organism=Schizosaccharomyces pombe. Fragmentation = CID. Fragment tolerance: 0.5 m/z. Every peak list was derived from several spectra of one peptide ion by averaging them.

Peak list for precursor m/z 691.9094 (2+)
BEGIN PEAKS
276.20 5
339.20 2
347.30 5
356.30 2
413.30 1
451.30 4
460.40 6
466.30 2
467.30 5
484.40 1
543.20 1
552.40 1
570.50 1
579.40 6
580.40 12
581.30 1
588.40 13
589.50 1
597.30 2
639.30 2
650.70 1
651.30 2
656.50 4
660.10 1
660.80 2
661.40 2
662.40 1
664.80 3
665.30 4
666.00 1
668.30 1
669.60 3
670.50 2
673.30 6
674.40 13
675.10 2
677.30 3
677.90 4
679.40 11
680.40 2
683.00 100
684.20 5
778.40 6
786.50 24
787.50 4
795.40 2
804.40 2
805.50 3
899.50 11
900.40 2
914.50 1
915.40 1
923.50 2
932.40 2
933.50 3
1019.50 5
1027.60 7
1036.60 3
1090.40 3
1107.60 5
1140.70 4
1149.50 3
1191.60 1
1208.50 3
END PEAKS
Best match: QNLQIVVQIATR
Confidence in the match: 0.99
Modified residues: none; Calculated monoisotopic mass: 1381.8041 Da; Share of listed intensity explained: 69%
Matched peaks:
BEGIN PEAKS
276.20 5 "y2"
339.20 2 "b3-NH3"
347.30 5 "y3"
356.30 2 "b3"
413.30 1 "?"
451.30 4 "?"
460.40 6 "y4"
466.30 2 "?"
467.30 5 "b4-NH3"
484.40 1 "?"
543.20 1 "?"
552.40 1 "?"
570.50 1 "?"
579.40 6 "b5-H2O"
580.40 12 "b5-NH3"
581.30 1 "b5-NH3 13C"
588.40 13 "y5"
589.50 1 "y5 13C"
597.30 2 "?"
639.30 2 "?"
650.70 1 "?"
651.30 2 "?"
656.50 4 "?"
660.10 1 "?"
660.80 2 "?"
661.40 2 "?"
662.40 1 "?"
664.80 3 "?"
665.30 4 "?"
666.00 1 "?"
668.30 1 "?"
669.60 3 "?"
670.50 2 "?"
673.30 6 "?"
674.40 13 "?"
675.10 2 "?"
677.30 3 "?"
677.90 4 "?"
679.40 11 "b6-NH3"
680.40 2 "b6-NH3 13C"
683.00 100 "precursor-H2O++"
684.20 5 "?"
778.40 6 "b7-NH3"
786.50 24 "y7"
787.50 4 "y7 13C"
795.40 2 "?"
804.40 2 "?"
805.50 3 "?"
899.50 11 "y8"
900.40 2 "y8 13C"
914.50 1 "?"
915.40 1 "?"
923.50 2 "b8"
932.40 2 "?"
933.50 3 "?"
1019.50 5 "?"
1027.60 7 "y9"
1036.60 3 "b9"
1090.40 3 "?"
1107.60 5 "b10"
1140.70 4 "y10"
1149.50 3 "?"
1191.60 1 "?"
1208.50 3 "?"
END PEAKS